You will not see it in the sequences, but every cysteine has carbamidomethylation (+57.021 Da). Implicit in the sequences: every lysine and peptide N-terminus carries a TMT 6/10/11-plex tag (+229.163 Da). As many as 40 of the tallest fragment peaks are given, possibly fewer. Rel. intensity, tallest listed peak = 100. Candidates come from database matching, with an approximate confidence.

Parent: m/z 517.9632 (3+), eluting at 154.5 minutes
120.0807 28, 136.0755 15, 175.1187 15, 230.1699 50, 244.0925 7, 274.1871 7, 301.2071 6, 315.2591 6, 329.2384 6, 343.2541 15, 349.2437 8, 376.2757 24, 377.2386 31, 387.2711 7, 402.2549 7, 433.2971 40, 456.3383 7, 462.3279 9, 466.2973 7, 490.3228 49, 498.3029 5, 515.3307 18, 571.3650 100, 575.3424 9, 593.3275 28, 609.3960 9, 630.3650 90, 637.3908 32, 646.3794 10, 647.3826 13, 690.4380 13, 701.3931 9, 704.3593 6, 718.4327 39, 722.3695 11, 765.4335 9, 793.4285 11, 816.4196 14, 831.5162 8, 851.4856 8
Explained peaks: 175.12 is y1 +R | 274.19 is y2 +V | 387.27 is y3 +I | 515.33 is y4 +Q | 701.39 is y6 +AD | 816.42 is y7 +D | 377.24 is b1 +F | 490.32 is b2 +L | 637.39 is b3 +F | 851.49 is b5 +VD | 498.30 is y4-NH3 | 349.24 is a1 | 462.33 is a2 | 609.40 is a3 | 244.09 is int DQ | 120.08 is imm. F | 230.17 is intact tag
Top candidate: FLFVDADQIVR
How sure: 99%
Elemental formula: C70[13C]4H115N16[15N]O19
Calculated monoisotopic mass: 1550.8660 Da
Explained intensity: 39%
Cleavages seen: 9 of 10
Precursor neutral mass: 1550.868 Da
Stretches of unproven order: A6-D7

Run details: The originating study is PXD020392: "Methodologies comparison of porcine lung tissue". Organism: Sus scrofa domesticus. The study compares lung proteomes of control pigs and pigs that breathed hydrogen sulfide, using this as a test case for MS2, SPS-MS3 and real-time-search MS3 acquisition of TMT-labelled peptides. All conditions are pooled in one TMT 11-plex, so each run holds a mix of control and H2S samples and differs only in acquisition method. Lung proteins extracted by boiling in SDS/NP-40 lysis buffer, BCA and in-gel quantitation, TMT 11-plex labelling, peptide fractionation, Orbitrap LC-MS with MS2, SPS-MS3 or RTS-MS3 acquisition. Sample conditions: material: lung tissue; tmt mix: control and hydrogen sulfide inhalation lung samples; fraction: fraction 4. The enzyme used for digestion was trypsin. The peptide ions were fragmented by HCD; the mass spectrometer was Orbitrap Fusion Lumos.